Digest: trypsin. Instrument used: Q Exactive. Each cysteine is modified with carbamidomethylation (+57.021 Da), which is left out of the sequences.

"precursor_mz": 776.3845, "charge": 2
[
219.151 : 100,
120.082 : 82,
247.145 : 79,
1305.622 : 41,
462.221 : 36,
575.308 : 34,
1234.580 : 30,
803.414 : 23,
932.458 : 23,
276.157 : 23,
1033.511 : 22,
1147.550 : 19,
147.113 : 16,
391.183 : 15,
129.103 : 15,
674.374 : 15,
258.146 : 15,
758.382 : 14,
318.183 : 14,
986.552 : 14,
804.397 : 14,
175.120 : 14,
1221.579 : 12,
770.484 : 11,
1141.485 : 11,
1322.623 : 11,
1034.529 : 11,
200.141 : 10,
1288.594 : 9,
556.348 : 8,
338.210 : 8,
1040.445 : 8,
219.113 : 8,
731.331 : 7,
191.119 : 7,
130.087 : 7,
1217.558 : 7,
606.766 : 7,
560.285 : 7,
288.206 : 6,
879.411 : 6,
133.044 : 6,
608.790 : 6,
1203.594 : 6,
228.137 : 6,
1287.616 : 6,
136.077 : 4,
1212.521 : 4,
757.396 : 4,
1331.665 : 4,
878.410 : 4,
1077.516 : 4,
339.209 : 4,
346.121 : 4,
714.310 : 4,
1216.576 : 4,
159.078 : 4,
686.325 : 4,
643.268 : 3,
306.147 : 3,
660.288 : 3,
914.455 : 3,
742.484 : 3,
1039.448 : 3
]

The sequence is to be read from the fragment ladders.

Precursor m/z 776.3845 at 2+ works out to 1550.754 Da neutral mass.

The y series goes from the C-terminus, and its starting value is water plus a proton (19.018):
y1 147.113: +128.095 = K
y2 276.157: +129.044 = E
y3 391.183: +115.026 = D
y4 462.221: +71.038 = A
y5 575.308: +113.087 = L/I
y6 674.374: +99.066 = V
y7 803.414: +129.040 = E
y8 932.458: +129.044 = E
y9 1033.511: +101.053 = T
y10 1147.550: +114.039 = N
y11 1234.580: +87.030 = S
y12 1305.622: +71.042 = A
The whole peptide (MH+) lies 246.14 above the last y ion, matching a gap that may be F + V (this step gives no order)

b series, reading in from the N-terminus, initial value a proton (1.007):
b2 247.145: +246.138 = a gap that may be F + V (this step gives no order)
b3 318.183: +71.038 = A

Partial sequence: [gap 246.138]ASNTEEVLADEK. L stands for leucine or isoleucine, which have the same mass.

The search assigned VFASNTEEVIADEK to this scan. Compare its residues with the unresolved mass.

246.138 Da is VF, whose residues add up to 246.137.
The peptide's calculated mass is 1550.746 Da.

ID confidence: very high
Peak labels:
147.113 y1
276.157 y2
391.183 y3
462.221 y4
575.308 y5
674.374 y6
803.414 y7
932.458 y8
1033.511 y9
1147.550 y10
1234.580 y11
1305.622 y12
247.145 b2
318.183 b3
129.103 y1-H2O
130.087 y1-NH3
258.146 y2-H2O
914.455 y8-H2O
1216.576 y11-H2O
1217.558 y11-NH3
608.790 y11-H2O^2
1287.616 y12-H2O
1288.594 y12-NH3
731.331 b7-H2O
219.151 a2
159.078 internal-AS
191.119 internal-FA-CO
219.113 internal-FA
306.147 internal-FAS
120.082 F immonium